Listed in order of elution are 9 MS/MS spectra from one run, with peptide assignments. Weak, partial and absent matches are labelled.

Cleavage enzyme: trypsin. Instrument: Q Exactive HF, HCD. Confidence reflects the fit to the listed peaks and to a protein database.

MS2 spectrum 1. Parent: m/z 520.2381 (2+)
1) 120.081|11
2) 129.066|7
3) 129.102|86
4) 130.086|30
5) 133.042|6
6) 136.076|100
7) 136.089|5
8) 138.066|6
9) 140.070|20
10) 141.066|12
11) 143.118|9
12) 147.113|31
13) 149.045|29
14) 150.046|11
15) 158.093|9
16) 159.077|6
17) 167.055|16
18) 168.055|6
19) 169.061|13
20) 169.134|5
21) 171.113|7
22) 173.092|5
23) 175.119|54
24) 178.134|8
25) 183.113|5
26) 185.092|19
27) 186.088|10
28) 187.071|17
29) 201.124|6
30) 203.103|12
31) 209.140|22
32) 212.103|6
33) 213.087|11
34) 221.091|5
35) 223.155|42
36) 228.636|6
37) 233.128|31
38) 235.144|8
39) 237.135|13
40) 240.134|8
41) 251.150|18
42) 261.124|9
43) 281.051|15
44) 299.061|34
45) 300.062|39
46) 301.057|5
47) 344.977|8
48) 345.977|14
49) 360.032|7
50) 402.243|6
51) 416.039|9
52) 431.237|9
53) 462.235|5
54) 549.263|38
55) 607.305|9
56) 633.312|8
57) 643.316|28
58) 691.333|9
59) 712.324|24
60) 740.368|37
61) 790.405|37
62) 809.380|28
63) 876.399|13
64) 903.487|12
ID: ETPYSTGER (prob. 90%)
PTMs: none | Precursor mass error: -0.2 ppm | Bond coverage: 5 of 8 | Order taken from the database: E1-T2, T6-E8
Peak annotations: y1 +R at 175.119, y4 +TGE at 462.235, y5 +S at 549.263, y6 +Y at 712.324, y7 +P at 809.380, y1-NH3 at 158.093, b2-H2O at 213.087, a2 at 203.103, imm Y at 136.076

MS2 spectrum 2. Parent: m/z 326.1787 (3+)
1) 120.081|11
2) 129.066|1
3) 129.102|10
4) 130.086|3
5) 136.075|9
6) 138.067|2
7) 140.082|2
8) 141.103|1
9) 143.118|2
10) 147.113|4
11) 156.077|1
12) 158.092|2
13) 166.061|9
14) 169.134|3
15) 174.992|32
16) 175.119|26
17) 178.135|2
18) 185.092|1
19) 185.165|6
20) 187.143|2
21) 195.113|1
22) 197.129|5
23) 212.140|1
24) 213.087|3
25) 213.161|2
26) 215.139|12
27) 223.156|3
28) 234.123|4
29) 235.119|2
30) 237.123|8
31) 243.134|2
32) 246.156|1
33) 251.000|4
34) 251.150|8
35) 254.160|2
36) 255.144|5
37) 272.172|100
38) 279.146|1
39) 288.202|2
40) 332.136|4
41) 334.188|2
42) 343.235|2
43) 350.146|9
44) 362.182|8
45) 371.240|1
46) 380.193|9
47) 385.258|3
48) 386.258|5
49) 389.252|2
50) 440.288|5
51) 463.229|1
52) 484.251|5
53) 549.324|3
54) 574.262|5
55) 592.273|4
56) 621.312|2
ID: LEIHPDPR (prob. 80%); else something else (prob. 20%)
Peak annotations: y1 +R at 175.119, y2 +P at 272.172, y4 +PD at 484.251, y5 +H at 621.312, b2 +LE at 243.134, y1-NH3 at 158.092, y2-H2O at 254.160, y2-NH3 at 255.144, a2 at 215.139, int PD-CO at 185.092, int PD at 213.087, int IH-CO at 223.156, int HP at 235.119, int IH at 251.150, int HPD at 350.146, int EIH-H2O at 362.182, int EIH at 380.193, int IHPD at 463.229

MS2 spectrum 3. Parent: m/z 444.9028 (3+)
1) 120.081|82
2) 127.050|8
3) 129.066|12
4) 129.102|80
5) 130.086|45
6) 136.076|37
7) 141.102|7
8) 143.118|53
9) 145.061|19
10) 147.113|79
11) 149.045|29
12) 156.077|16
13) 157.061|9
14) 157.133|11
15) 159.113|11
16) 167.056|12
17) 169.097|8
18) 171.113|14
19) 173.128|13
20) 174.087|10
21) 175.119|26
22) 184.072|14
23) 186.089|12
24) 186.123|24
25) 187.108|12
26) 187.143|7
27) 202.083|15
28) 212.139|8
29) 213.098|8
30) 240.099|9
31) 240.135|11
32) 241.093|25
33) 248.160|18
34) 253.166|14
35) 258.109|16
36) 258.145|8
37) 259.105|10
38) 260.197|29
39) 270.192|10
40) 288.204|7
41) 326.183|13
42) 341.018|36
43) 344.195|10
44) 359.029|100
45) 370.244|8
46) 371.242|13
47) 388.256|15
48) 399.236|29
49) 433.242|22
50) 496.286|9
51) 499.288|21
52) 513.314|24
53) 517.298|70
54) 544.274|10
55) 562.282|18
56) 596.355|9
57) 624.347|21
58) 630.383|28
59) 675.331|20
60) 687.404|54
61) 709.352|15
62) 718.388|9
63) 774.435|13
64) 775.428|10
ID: LREPQFEGQTK (prob. 98%)
PTMs: none | Precursor mass error: +2.4 ppm | Bond coverage: 8 of 10 | Order taken from the database: L1-R2, G8-Q9
Peak annotations: y1 +K at 147.113, y2 +T at 248.160, y4 +GQ at 433.242, y5 +E at 562.282, y6 +F at 709.352, b2 +LR at 270.192, b3 +E at 399.236, b4 +P at 496.286, b5 +Q at 624.347, y1-H2O at 129.102, y1-NH3 at 130.086, y5-H2O at 544.274, b2-NH3 at 253.166, b4-NH3²⁺ at 240.135, a3 at 371.242, a5 at 596.355, imm F at 120.081

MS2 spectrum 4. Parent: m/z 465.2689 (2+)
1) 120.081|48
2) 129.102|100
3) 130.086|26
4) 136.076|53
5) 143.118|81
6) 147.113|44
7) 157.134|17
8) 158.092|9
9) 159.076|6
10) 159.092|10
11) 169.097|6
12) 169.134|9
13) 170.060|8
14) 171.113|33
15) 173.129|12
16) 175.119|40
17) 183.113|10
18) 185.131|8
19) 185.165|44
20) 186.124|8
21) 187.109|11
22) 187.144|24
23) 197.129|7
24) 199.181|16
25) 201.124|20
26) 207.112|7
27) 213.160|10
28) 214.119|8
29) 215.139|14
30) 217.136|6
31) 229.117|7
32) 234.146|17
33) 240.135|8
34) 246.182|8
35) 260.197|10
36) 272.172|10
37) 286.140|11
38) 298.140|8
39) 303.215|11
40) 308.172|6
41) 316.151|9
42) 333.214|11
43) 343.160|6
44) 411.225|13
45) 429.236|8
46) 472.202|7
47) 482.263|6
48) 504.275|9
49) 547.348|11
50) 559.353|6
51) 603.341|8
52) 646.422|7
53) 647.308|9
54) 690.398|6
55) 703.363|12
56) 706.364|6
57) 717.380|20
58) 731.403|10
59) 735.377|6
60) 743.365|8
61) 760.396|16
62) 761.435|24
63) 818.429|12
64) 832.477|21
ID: VINVEEVK (prob. 75%); else something else (prob. 25%)
Peak annotations: y1 +K at 147.113, y2 +V at 246.182, y4 +EE at 504.275, y5 +V at 603.341, y6 +N at 717.380, b2 +VI at 213.160, y1-H2O at 129.102, y1-NH3 at 130.086, a2 at 185.165

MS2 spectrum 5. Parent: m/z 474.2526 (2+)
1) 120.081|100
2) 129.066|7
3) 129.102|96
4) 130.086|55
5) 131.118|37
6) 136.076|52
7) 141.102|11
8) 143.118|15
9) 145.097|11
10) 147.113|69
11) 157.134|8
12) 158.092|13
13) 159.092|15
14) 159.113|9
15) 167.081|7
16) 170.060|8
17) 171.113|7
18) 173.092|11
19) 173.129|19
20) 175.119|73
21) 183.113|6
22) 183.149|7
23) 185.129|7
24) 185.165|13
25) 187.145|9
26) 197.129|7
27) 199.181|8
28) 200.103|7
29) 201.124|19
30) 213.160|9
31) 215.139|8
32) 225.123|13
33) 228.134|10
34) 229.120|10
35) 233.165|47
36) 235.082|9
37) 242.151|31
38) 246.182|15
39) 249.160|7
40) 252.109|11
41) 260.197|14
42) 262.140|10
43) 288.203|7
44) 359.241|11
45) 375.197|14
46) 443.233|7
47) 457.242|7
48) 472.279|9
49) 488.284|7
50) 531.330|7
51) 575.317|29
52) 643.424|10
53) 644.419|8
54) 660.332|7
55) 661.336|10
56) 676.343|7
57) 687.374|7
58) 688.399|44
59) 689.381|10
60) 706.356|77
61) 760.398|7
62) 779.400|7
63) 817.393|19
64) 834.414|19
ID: IQMSIAER (prob. 95%)
PTMs: none | Precursor mass error: +0.0 ppm | Bond coverage: 6 of 7 | Order taken from the database: A6-E7
Peak annotations: y1 +R at 175.119, y3 +AE at 375.197, y4 +I at 488.284, y5 +S at 575.317, y6 +M at 706.356, y7 +Q at 834.414, b2 +IQ at 242.151, y1-NH3 at 158.092, y7-NH3 at 817.393, b2-NH3 at 225.123

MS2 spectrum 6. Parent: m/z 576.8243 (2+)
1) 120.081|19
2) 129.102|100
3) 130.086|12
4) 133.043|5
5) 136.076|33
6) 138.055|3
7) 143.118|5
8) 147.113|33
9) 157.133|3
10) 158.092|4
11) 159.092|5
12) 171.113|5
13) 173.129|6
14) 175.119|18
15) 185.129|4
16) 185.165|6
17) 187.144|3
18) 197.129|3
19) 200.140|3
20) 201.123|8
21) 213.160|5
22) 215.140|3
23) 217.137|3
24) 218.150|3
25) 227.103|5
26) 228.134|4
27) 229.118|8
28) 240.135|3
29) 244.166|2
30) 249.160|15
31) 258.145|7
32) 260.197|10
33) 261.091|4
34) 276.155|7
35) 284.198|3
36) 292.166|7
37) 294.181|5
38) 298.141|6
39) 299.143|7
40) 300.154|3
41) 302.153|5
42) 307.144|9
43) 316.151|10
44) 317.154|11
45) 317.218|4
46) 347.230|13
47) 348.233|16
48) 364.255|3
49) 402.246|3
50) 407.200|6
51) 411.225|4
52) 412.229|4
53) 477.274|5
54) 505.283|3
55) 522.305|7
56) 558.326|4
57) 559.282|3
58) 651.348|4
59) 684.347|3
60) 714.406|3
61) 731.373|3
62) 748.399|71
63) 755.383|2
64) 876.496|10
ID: LYKPEIAYR (prob. 90%)
PTMs: none | Precursor mass error: +0.1 ppm | Bond coverage: 5 of 8 | Order taken from the database: L1-Y2, I6-Y8
Peak annotations: y1 +R at 175.119, y4 +IAY at 522.305, y5 +E at 651.348, y6 +P at 748.399, y7 +K at 876.496, y1-NH3 at 158.092, y4-NH3 at 505.283, y6-NH3 at 731.373, a2 at 249.160, int PEIA at 411.225, imm Y at 136.076

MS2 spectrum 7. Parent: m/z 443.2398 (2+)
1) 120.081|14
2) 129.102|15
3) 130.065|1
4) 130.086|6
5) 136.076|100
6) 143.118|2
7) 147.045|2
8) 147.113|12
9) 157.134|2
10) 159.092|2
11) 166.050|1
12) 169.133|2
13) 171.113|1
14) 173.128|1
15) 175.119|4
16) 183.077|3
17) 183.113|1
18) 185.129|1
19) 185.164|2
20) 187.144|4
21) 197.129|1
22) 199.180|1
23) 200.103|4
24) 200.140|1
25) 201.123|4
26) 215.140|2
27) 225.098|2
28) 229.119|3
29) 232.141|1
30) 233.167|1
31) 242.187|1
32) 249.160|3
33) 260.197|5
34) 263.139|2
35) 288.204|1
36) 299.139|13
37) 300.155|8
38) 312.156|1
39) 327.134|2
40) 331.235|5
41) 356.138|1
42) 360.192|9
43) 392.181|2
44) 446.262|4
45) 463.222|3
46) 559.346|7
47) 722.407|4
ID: YYIDALK (prob. 95%)
PTMs: none | Precursor mass error: +0.8 ppm | Bond coverage: 6 of 6 | Order taken from the database: none
Peak annotations: y1 +K at 147.113, y2 +L at 260.197, y3 +A at 331.235, y4 +D at 446.262, y5 +I at 559.346, y6 +Y at 722.407, b2 +YY at 327.134, y1-H2O at 129.102, y1-NH3 at 130.086, y2-H2O at 242.187, a2 at 299.139, int AL-CO at 157.134, int AL at 185.129, int ID-CO at 201.123, int ID at 229.119, int IDA at 300.155, int YID at 392.181, int YIDA at 463.222, imm Y at 136.076

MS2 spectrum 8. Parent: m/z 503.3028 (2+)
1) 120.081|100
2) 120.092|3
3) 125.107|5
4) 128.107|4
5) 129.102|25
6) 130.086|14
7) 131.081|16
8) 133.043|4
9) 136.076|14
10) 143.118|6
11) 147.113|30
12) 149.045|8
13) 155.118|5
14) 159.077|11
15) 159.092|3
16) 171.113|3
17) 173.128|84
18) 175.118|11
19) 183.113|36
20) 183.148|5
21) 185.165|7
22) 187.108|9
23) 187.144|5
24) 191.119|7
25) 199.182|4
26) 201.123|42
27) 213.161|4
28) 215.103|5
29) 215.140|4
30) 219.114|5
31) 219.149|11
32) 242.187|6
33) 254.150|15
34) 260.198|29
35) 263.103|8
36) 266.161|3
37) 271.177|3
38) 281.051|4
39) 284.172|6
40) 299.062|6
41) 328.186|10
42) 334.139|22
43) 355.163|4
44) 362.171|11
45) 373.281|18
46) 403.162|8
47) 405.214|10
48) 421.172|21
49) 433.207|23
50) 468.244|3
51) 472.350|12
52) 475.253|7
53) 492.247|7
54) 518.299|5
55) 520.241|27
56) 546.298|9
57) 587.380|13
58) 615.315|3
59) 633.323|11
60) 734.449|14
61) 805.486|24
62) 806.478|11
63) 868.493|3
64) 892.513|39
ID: LSVDAFLIK (prob. 75%); else something else (prob. 25%)
Peak annotations: y1 +K at 147.113, y2 +I at 260.198, y3 +L at 373.281, y7 at 805.486, y8 +S at 892.513, b2 +LS at 201.123, b6 at 633.323, y1-H2O at 129.102, y1-NH3 at 130.086, y2-H2O at 242.187, b2-H2O at 183.113, b5-H2O at 468.244, b6-H2O at 615.315, a2 at 173.128, int SV at 187.108, int AF-CO at 191.119, int VD at 215.103, int AF at 219.114, int DAF at 334.139, int VDAF at 433.207, imm F at 120.081

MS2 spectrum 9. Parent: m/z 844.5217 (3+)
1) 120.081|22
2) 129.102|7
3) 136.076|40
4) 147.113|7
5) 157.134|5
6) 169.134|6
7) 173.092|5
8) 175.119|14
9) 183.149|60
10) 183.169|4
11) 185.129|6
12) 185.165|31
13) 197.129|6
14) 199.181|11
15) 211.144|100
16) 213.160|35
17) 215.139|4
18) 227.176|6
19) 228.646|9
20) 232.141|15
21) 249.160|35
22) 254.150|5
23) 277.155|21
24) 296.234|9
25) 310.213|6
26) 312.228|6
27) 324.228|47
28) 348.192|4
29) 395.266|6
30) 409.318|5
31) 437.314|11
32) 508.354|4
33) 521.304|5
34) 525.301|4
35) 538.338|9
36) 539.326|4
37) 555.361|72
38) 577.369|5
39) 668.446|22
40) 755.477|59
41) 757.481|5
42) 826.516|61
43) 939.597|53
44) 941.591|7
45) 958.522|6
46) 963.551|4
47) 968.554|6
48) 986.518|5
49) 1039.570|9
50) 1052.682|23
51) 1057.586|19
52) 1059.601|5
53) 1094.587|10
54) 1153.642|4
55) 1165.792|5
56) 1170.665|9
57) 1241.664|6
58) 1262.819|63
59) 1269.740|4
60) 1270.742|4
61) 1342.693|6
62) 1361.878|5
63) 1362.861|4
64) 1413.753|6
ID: LVVGSSIGTTAAIVPLIIASIPLIGR (prob. 99%)
PTMs: none | Precursor mass error: -1.2 ppm | Bond coverage: 13 of 25 | Order taken from the database: L1-V2, G4-A12, P15-L16, P22-I24
Peak annotations: y1 +R at 175.119, y2 +G at 232.141, y5 +PLI at 555.361, y6 +I at 668.446, y7 +S at 755.477, y8 +A at 826.516, y9 +I at 939.597, y10 +I at 1052.682, y12 +PL at 1262.819, y13 +V at 1361.878, b2 +LV at 213.160, b3 +V at 312.228, b12 at 1057.586, b13 +I at 1170.665, b14 +V at 1269.740, y5-NH3 at 538.338, b6-H2O at 525.301, b12-H2O at 1039.570, a2 at 185.165, int AI-CO at 157.134, int VP-CO at 169.134, int TA at 173.092, int PL-CO at 183.149, int AI at 185.129, int VP at 197.129, int LI-CO at 199.181, int PL at 211.144, int LI at 227.176, int IVP at 310.213, int PLI at 324.228, int PLII at 437.314, b14 iso1 at 1270.742